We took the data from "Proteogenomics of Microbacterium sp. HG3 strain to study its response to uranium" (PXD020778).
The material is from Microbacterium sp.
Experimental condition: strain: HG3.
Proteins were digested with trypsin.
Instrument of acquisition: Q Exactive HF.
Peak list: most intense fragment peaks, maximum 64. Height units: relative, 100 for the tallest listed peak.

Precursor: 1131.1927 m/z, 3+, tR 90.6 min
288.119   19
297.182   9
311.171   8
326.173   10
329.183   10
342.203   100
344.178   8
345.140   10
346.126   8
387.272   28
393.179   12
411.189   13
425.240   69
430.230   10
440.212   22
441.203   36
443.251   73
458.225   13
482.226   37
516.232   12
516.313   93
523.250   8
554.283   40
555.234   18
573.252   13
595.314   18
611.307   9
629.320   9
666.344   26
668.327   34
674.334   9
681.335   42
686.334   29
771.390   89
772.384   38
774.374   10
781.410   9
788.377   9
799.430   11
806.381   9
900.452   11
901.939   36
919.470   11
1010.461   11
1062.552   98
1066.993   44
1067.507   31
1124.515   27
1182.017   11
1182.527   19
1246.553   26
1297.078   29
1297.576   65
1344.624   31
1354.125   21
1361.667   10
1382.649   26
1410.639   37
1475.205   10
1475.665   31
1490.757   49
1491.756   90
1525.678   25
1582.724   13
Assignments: y3 (387.272); y4 (516.313); y9 (1062.552); y12 (1361.667); y12 2+ (681.335); y13 2+ (774.374); y16 2+ (901.939); y18 2+ (1010.461); y19 2+ (1066.993); y20 2+ (1124.515); y21 2+ (1182.017); y22 2+ (1246.553); y23 2+ (1297.078); y26 2+ (1410.639); y28 2+ (1525.678); b3 (342.203); b4 (443.251); b6 (629.320); b7 (686.334); b8 (799.430); b9 (900.452); y12-NH3 (1344.624); b4-H2O (425.240); b5-H2O (554.283); b6-H2O (611.307); b7-H2O (668.327); b8-H2O (781.410); int TEG (288.119); int LTE-H2O (326.173); int GGLT (329.183); int LTE (344.178); int TEGG (345.140); int TED (346.126); y21 2+ isotope (1182.527); y23 2+ isotope (1297.576)
Sequence: DILTEGGLTEDDLGC[Carbamidomethyl]PASWPSDSSTRDELVR
Certainty: 99%
Other candidates: -
Molecular formula: C141H223N39O56S
Mass error: +1.2 ppm
Share of listed intensity explained: 61%
Cleavages seen: 17 of 30
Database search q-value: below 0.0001
Observed mass: 3390.556 Da
Probably co-isolated: KGWDYGVIALSTQAPPSEALAS (2+), giving y7 (674.334); y8 (771.390); b7 (806.381); b8 (919.470); b14 (1490.757)